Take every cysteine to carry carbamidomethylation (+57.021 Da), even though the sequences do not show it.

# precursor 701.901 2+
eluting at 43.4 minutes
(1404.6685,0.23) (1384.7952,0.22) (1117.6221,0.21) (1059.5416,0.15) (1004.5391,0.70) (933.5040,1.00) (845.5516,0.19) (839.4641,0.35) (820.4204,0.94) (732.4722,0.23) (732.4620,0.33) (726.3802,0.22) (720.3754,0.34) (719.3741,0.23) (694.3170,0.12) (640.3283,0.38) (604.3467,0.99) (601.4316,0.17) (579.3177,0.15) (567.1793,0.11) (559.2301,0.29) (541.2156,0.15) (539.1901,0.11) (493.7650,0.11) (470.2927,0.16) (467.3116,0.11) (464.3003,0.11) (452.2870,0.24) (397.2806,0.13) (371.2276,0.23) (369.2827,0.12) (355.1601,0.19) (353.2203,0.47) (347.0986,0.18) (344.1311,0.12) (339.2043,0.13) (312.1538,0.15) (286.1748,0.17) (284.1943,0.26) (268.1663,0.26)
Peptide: VSVLALTDPAAAFK (90%)
Formula: C65H107N15O19; Bond coverage: 6 of 13; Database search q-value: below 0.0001; From protein: Oligosaccharide translocase/flippase (CCNA_00467, A0A0H3C5Y2)
Peak labels: 604.3467 = y6; 719.3741 = y7 +D; 820.4204 = y8 +T; 933.5040 = y9 +L; 1004.5391 = y10 +A; 1117.6221 = y11 +L; 286.1748 = b3 +VSV; 470.2927 = b5 +LA; 493.7650 = y10-H2O++; 268.1663 = b3-H2O; 452.2870 = b5-H2O; 284.1943 = internal VLA; 355.1601 = internal DPAA; 371.2276 = internal SVLA; 397.2806 = internal VLAL

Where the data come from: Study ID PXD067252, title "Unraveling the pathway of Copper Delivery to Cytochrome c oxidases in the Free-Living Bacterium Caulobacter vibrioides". The sample material stems from Caulobacter vibrioides NA1000. Sample details: strain: NA1000; material: whole cells. Proteins were subjected to digestion with trypsin. Spectra from timsTOF Pro.